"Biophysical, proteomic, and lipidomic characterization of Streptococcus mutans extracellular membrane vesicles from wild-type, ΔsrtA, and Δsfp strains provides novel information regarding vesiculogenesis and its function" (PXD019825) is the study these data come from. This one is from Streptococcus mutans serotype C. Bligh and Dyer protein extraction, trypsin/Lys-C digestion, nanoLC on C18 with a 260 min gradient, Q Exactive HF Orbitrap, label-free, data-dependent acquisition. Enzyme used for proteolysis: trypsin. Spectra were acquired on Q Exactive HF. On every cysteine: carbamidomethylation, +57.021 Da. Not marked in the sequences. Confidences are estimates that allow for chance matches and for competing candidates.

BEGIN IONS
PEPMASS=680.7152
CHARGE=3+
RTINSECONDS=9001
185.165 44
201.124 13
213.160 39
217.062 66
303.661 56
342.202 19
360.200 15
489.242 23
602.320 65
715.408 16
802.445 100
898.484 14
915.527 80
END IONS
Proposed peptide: VLEINSLENILSLLEQGR
Conf.: very high
Mods: none | Elemental formula: C89H154N24O30 | Calculated mass: 2039.1263 Da | Precursor mass error: -1.2 ppm | Explained intensity: 78% | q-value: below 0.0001 | Taxon: Streptococcus mutans
Fragment annotation:
mz,ion
185.165,a2
201.124,int SL
213.160,b2
342.202,b3
360.200,y3
489.242,y4
602.320,y5
715.408,y6
802.445,y7
898.484,b8
915.527,y8